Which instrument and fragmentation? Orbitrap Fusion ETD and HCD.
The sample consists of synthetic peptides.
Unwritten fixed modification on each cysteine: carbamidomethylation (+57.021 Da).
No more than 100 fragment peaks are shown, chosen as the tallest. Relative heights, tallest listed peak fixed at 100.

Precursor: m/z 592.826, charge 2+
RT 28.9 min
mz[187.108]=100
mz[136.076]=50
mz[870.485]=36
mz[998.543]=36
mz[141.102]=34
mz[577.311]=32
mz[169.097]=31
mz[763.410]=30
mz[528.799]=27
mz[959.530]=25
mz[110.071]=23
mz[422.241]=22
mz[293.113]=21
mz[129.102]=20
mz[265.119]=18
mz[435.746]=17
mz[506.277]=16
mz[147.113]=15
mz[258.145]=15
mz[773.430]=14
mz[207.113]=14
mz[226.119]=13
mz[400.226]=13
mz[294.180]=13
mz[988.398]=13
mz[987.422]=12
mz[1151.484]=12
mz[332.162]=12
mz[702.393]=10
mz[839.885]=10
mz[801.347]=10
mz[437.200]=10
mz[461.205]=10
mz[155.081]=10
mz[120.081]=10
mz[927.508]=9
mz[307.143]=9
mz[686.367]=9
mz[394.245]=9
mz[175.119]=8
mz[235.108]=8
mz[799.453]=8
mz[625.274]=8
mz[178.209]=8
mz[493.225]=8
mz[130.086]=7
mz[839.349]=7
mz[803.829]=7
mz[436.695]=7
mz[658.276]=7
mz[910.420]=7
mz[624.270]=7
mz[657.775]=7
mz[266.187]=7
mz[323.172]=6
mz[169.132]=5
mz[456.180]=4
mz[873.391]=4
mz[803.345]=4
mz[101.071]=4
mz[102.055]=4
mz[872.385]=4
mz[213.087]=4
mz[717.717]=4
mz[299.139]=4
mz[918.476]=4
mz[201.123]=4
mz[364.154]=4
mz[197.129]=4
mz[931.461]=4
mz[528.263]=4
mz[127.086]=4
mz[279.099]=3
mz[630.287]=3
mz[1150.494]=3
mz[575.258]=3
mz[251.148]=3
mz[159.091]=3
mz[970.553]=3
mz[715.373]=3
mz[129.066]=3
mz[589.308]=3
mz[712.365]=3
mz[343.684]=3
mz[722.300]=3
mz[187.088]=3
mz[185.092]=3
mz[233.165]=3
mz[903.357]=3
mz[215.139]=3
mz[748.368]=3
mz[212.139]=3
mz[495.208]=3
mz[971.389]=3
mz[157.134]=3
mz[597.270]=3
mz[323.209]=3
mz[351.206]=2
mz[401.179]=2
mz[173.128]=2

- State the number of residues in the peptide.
  13 residues in total.

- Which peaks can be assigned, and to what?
  187.11: y2
258.15: y3
763.41: y8
959.53: y10
528.80: y11 2+
129.07: b2
226.12: b3
323.17: b4
422.24: b5
927.51: b10
998.54: b11
169.10: y2-H2O
577.31: y6-H2O
101.07: a2
394.25: a5
970.55: a11
294.18: internal-PPV
351.21: internal-GPPV
506.28: internal-PASHI
589.31: internal-PVPASH
110.07: imm H

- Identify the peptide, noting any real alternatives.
  AGPPVPASHIAPA
Chance of being right: 0.99
Also possible: none